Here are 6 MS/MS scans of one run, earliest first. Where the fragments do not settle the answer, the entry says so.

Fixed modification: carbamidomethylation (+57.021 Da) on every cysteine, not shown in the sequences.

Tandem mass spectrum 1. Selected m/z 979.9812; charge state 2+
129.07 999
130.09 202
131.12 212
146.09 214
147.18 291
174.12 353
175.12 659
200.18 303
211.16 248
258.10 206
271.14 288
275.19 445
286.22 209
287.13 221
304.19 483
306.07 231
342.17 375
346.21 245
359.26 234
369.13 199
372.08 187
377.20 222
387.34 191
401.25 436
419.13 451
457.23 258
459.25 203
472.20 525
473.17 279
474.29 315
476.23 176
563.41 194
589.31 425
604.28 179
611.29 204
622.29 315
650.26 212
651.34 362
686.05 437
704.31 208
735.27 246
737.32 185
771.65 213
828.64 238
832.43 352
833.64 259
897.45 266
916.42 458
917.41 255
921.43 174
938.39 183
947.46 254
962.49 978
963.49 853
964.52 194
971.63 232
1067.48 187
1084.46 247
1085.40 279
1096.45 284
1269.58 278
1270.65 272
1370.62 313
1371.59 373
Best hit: LW[Trp->Kynurenin]DAVTGQHDKDDQAKK, probability 80% / something unlisted, probability 20%
Explained peaks: y(1) (147.18), y(2) (275.19), y(3) (346.21), y(4) (474.29), y(6) (704.31), y(7) (832.43), y(8) (947.46), y(9) (1084.46), y(11) (1269.58), y(12) (1370.62), y(15) 2+ (828.64), b(2) (304.19), b(3) (419.13), y(1)-H2O (129.07), y(2)-NH3 (258.10), y(4)-NH3 (457.23), y(9)-NH3 (1067.48), b(2)-H2O (286.22), b(3)-H2O (401.25), b(4)-H2O (472.20), y(5) or b(5) (589.31), y(12) 2+ or b(12) 2+ (686.05), y(11) isotope (1270.65)

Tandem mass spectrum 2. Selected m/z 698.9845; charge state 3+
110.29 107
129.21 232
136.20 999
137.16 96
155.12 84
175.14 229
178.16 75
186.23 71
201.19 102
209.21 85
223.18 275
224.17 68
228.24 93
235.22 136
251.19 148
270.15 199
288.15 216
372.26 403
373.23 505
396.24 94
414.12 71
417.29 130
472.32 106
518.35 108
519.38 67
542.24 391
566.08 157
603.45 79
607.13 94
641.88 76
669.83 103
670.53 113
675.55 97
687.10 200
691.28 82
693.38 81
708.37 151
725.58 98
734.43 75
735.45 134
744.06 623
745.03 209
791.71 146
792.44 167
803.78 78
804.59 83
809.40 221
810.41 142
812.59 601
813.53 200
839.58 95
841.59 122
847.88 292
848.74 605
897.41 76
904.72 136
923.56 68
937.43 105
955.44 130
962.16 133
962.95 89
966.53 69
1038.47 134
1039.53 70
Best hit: YSYVDENGETKTW[Trp->Kynurenin]TGQGR, probability 90%
Calculated mass: 2093.9290 Da
Bond coverage: 12 of 17
Species: Escherichia coli
Explained peaks: y(1) (175.14), y(4) (417.29), y(4) 2+ (209.21), y(5) (518.35), y(6) (708.37), y(7) (809.40), y(8) (937.43), y(9) (1038.47), y(12) 2+ (669.83), y(13) 2+ (734.43), y(15) 2+ (841.59), y(17) 2+ (966.53), b(2) (251.19), b(3) (414.12), y(6)-NH3 (691.28), a(2) (223.18), precursor-H2O 3+ (693.38), Imm-Y (136.20), y(7) isotope (810.41), y(9) isotope (1039.53)

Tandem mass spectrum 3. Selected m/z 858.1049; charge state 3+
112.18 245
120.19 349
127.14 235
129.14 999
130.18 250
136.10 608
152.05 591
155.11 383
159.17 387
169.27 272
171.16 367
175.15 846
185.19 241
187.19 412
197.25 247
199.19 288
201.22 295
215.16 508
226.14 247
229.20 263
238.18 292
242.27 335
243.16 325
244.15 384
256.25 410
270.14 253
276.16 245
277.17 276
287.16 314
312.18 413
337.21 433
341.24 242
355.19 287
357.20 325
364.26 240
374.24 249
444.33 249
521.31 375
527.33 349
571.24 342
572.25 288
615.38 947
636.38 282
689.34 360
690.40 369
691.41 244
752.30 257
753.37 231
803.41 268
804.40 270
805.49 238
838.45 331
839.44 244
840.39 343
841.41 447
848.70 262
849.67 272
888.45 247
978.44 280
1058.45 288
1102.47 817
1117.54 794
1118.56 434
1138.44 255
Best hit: GPTLEDACN[Deamidated]VLGVKPTDDATTIKR, probability 60% / GPTLEDACNVLGVKPTDDATTIKR as its M+1 isotope, probability 10% / something unlisted, probability 30%
A deamidated peptide is hard to tell from a heavier isotope of the unmodified one.
Explained peaks for the leading candidate: y(1) (175.15), y(6) (689.34), y(7) (804.40), y(10) (1117.54), y(20) 2+ (1102.47), b(2) (155.11), b(3) (256.25), b(10) (1058.45), b(19) 2+ (978.44), b(3)-H2O (238.18), a(2) (127.14), a(4) (341.24), y(10) isotope (1118.56)

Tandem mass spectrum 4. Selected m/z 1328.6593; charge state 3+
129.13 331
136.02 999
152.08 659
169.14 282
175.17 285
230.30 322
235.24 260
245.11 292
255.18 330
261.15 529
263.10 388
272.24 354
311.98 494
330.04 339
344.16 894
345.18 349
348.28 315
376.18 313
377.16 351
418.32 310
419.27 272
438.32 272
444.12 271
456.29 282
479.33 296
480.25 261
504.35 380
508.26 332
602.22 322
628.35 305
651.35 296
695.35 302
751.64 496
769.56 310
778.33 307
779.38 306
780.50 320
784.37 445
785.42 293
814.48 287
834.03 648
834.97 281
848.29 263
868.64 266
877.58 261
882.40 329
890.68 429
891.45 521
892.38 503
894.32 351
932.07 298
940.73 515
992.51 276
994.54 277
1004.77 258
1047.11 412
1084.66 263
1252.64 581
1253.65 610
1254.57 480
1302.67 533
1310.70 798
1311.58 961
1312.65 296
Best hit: YVEVHRPLSAEEQQNVQTM[Oxidation]PYTLPAGFTQFKDNK as its M+2 isotope, probability 75% / YVEVHRPLSAEEQQN[Deamidated]VQTM[Oxidation]PYTLPAGFTQFKDNK as its M+1 isotope, probability 10% / something unlisted, probability 15%
A deamidated peptide is hard to tell from a heavier isotope of the unmodified one.
Species: Escherichia coli
Explained peaks for the leading candidate: y(2) (261.15), y(3) (376.18), y(4) (504.35), y(5) (651.35), y(6) (779.38), y(9) (1084.66), y(11) (1252.64), b(2) (263.10), b(5) (628.35), b(6) (784.37), b(8) (994.54), b(14) 2+ (834.03), b(16) 2+ (940.73), b(17) 2+ (1004.77), y(1)-H2O (129.13), b(2)-H2O (245.11), a(2) (235.24), Imm-Y (136.02), b(6) isotope (785.42)

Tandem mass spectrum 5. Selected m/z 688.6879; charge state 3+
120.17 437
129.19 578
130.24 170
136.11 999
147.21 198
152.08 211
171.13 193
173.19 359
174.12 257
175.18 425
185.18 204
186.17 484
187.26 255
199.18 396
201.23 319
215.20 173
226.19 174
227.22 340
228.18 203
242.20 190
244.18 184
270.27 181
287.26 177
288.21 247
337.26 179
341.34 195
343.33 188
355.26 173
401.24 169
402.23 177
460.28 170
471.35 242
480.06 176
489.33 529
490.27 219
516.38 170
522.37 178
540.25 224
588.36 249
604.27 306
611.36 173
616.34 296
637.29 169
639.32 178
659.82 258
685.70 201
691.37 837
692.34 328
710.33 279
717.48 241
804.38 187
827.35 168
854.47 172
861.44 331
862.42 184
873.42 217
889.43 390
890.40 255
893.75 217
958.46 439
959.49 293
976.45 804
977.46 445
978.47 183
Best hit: RIW[Trp->Kynurenin]GVTGDSLNGLSDSLNR, probability 90%
Calculated mass: 2063.0396 Da
Bond coverage: 13 of 18
Species: Escherichia coli
Explained peaks: y(1) (175.18), y(3) (402.23), y(4) (489.33), y(5) (604.27), y(6) (691.37), y(7) (804.38), y(8) (861.44), b(2) (270.27), b(3) (460.28), b(5) (616.34), b(6) (717.48), b(8) (889.43), b(9) (976.45), a(1) (129.19), a(2) (242.20), y(11) 2+ or a(5) (588.36), b(9)-H2O or y(9)-NH3 (958.46), y(4) isotope (490.27), y(6) isotope (692.34), y(8) isotope (862.42), b(8) isotope (890.40), b(9) isotope (977.46)

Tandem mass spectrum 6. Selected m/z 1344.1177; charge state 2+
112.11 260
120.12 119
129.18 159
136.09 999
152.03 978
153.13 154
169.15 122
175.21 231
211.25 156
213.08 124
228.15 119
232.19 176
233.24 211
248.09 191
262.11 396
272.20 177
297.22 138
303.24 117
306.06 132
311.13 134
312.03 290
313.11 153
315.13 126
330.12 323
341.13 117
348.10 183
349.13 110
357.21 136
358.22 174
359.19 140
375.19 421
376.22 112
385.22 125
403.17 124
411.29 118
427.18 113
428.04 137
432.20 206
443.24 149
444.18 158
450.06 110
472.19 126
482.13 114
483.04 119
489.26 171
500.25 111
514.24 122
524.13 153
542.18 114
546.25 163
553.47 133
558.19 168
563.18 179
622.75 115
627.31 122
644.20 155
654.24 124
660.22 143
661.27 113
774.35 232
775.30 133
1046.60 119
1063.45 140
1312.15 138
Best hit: M[Oxidation]NLNSIPAFDDNYIW[Trp->Kynurenin]VLNDEAGR, probability 40% / something unlisted, probability 60%
Explained peaks: y(1) (175.21), y(2) (232.19), y(3) (303.24), y(4) (432.20), y(6) (661.27), y(7) (774.35), y(9) (1063.45), b(2) (262.11), b(3) (375.19), b(4) (489.26), b(3)-H2O (357.21), b(3)-NH3 (358.22), b(4)-NH3 (472.19), b(5)-H2O (558.19), Imm-F (120.12), Imm-Y (136.09), b(3) isotope (376.22), y(7) isotope (775.30)

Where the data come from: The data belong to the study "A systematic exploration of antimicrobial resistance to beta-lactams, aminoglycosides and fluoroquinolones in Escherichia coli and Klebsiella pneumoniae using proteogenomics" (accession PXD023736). Sampled organism(s): Escherichia coli. Clinical Escherichia coli and Klebsiella pneumoniae isolates were profiled by whole genome sequencing, broth microdilution susceptibility testing and shotgun proteomics to see which antimicrobial resistance proteins can be detected by LC-MS/MS and explain resistance to beta-lactams, aminoglycosides and fluoroquinolones. Protein abundances, including porins, were compared between resistant and susceptible isolates. Enzymatic digestion was performed using trypsin. Spectra were recorded on Orbitrap Fusion Lumos using HCD fragmentation. Expect fragment mass errors of up to 0.5 m/z.